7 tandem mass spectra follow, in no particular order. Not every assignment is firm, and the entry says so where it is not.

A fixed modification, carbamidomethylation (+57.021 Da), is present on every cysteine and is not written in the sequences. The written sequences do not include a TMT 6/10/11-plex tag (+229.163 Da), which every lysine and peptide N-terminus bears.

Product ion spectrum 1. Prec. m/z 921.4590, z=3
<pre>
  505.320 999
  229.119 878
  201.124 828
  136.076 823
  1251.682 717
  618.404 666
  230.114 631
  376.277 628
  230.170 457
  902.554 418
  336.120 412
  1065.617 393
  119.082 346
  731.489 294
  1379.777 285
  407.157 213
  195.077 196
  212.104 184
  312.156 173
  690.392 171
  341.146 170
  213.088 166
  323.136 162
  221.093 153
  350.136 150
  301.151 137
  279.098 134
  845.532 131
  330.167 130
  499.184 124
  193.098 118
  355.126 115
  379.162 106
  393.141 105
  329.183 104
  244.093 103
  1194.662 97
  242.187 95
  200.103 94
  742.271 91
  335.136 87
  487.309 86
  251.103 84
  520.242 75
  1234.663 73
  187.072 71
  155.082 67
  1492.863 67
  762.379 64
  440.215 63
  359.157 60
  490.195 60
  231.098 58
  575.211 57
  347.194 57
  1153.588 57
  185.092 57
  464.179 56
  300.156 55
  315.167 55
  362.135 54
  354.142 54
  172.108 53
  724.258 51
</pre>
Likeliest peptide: no reliable match

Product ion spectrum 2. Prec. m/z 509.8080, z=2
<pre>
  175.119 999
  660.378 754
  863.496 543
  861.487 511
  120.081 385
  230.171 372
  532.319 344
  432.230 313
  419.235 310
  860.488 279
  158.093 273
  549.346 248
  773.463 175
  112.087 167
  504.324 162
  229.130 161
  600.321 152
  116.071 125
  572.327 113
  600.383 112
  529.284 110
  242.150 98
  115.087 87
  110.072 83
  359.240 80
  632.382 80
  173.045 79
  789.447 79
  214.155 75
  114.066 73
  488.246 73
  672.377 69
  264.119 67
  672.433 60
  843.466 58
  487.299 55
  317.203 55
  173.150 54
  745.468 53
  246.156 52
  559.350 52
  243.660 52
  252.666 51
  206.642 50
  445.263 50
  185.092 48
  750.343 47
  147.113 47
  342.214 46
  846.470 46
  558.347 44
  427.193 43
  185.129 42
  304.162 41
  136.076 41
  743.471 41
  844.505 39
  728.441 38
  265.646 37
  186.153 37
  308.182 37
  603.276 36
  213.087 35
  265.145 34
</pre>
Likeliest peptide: none found

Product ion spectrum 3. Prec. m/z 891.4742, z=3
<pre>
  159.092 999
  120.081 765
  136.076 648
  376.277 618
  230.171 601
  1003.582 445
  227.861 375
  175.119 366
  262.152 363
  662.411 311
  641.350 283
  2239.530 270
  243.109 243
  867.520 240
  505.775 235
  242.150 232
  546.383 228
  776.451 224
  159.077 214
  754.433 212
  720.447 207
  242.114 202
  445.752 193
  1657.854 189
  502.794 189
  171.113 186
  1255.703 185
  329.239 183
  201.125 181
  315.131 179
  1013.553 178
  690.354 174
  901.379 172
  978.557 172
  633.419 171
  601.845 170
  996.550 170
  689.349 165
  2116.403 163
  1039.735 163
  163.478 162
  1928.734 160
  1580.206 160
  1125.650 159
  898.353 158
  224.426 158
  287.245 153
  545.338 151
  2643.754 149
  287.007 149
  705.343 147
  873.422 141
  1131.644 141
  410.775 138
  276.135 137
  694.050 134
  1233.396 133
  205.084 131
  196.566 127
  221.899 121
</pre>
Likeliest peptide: VYGLNNIQADEMVEFSSGLK [99%]
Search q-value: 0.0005
Labelled peaks: y1 at 376.277, y3 at 546.383, y4 at 633.419, y5 at 720.447, y6 at 867.520, y7 at 996.550, b1 at 329.239, b4 at 662.411, b5 at 776.451, b7 at 1003.582, b8 at 1131.644, y7-H2O at 978.557, int. QAD at 315.131, immonium F at 120.081, immonium Y at 136.076, intact tag at 230.171

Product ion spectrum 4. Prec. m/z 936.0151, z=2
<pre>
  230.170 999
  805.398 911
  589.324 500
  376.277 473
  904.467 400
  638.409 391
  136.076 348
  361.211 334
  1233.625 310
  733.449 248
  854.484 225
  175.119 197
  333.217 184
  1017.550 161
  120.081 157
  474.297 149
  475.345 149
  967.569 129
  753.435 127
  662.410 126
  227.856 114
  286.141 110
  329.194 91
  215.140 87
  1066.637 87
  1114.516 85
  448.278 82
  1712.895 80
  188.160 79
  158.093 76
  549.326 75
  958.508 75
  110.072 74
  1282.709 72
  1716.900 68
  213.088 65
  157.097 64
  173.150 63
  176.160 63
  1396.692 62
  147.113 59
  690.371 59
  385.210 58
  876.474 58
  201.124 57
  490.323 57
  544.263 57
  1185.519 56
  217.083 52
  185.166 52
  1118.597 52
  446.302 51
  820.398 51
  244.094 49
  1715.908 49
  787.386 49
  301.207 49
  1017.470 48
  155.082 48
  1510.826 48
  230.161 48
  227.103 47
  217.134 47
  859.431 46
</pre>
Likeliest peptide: MLDTDVITDYVK [99%]
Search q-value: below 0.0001
Labelled peaks: y1 at 376.277, y2 at 475.345, y3 at 638.409, y4 at 753.435, y5 at 854.484, y6 at 967.569, y7 at 1066.637, y9 at 1282.709, y11 at 1510.826, b1 at 361.211, b2 at 474.297, b3 at 589.324, b4 at 690.371, b5 at 805.398, b6 at 904.467, b7 at 1017.550, b8 at 1118.597, b9 at 1233.625, b10 at 1396.692, b5-H2O at 787.386, a1 at 333.217, a2 at 446.302, a6 at 876.474, int. IT at 215.140, int. DT at 217.083, immonium Y at 136.076, intact tag at 230.170

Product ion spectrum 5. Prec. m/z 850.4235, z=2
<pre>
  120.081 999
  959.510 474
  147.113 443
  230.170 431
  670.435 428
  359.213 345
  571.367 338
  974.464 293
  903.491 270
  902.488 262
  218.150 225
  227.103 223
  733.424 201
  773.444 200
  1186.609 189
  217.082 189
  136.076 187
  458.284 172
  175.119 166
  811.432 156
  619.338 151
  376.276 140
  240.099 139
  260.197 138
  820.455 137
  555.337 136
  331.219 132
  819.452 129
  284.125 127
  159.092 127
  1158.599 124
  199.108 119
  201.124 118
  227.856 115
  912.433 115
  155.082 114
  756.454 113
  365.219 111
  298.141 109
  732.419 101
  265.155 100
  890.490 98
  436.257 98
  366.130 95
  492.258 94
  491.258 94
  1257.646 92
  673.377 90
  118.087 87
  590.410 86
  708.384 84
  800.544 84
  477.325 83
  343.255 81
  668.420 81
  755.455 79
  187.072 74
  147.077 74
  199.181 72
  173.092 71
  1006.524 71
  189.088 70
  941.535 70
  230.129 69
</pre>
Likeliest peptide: LM[Oxidation]ELSANSSEQFV [99%]
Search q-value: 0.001
Labelled peaks: y1 at 118.087, y2 at 265.155, b1 at 343.255, b3 at 619.338, b4 at 732.419, b5 at 819.452, b6 at 890.490, b3-CH4SO at 555.337, b4-CH4SO at 668.420, b5-CH4SO at 755.455, immonium F at 120.081, intact tag at 230.170

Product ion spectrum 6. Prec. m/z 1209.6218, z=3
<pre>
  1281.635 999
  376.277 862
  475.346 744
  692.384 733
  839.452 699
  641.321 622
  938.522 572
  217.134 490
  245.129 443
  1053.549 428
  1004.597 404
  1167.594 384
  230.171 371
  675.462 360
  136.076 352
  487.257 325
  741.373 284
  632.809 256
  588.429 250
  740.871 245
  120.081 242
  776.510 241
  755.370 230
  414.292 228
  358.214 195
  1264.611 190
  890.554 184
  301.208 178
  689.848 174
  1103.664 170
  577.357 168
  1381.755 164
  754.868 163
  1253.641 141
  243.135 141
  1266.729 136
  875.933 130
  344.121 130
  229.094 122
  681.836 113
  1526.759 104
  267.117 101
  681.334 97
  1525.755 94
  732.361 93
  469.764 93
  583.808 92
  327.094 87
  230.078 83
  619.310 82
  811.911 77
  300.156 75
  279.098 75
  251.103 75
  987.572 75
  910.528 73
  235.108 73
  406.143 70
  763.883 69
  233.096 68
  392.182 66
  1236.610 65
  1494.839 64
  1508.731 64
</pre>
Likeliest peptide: ALYDFVDNNPFIEMYAIDYVNNTSIVK [99%]
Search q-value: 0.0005
Labelled peaks: y1 at 376.277, y2 at 475.346, y3 at 588.429, y4 at 675.462, y5 at 776.510, y6 at 890.554, y7 at 1004.597, y8 at 1103.664, y9 at 1266.729, y10 at 1381.755, y11 at 1494.839, b1 at 301.208, b2 at 414.292, b3 at 577.357, b4 at 692.384, b5 at 839.452, b6 at 938.522, b7 at 1053.549, b8 at 1167.594, b9 at 1281.635, b11 at 1525.755, y7-NH3 at 987.572, b9-NH3 at 1264.611, b11-NH3 at 1508.731, a6 at 910.528, a9 at 1253.641, int. PF-CO at 217.134, int. NN at 229.094, int. DN at 230.078, int. YA at 235.108, int. IE at 243.135, int. PF at 245.129, int. YD-CO at 251.103, int. YD at 279.098, int. AID at 300.156, int. DNN at 344.121, int. PFI at 358.214, int. LYD at 392.182, int. PFIE at 487.257, immonium F at 120.081, immonium Y at 136.076, intact tag at 230.171, b11 M+1 at 1526.759

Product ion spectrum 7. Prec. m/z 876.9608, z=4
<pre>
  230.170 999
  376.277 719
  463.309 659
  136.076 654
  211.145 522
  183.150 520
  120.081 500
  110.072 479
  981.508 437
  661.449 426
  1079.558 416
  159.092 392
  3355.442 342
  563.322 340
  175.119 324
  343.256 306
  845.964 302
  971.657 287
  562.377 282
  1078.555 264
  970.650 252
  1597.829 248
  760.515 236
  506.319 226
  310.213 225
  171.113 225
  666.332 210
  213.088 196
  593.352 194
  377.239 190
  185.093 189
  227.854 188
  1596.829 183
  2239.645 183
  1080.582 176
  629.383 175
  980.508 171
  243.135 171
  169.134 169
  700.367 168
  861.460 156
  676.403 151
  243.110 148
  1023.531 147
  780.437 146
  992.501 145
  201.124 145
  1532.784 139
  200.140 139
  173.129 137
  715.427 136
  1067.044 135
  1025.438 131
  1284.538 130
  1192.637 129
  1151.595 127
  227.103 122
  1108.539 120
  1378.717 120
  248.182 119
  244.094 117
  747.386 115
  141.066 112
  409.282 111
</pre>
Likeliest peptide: LYSWGSGVNNQLGVGDGDDELEPIVVVSK [90%]
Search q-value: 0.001
Labelled peaks: y1 at 376.277, y2 at 463.309, y3 at 562.377, y4 at 661.449, y5 at 760.515, y7 at 970.650, b1 at 343.256, b2 at 506.319, b3 at 593.352, b7 at 980.508, int. PIV at 310.213, int. PIVV at 409.282, immonium Y at 136.076, immonium W at 159.092, intact tag at 230.170, y7 M+1 at 971.657

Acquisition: Derived from Drosophila melanogaster. Sample details: extract: iPOND streptavidin pull-down of EdU-labelled nascent chromatin; multiplexed conditions: EdU pulse and thymidine chase replicates. Proteolysis was carried out with trypsin. Fragmentation type: HCD.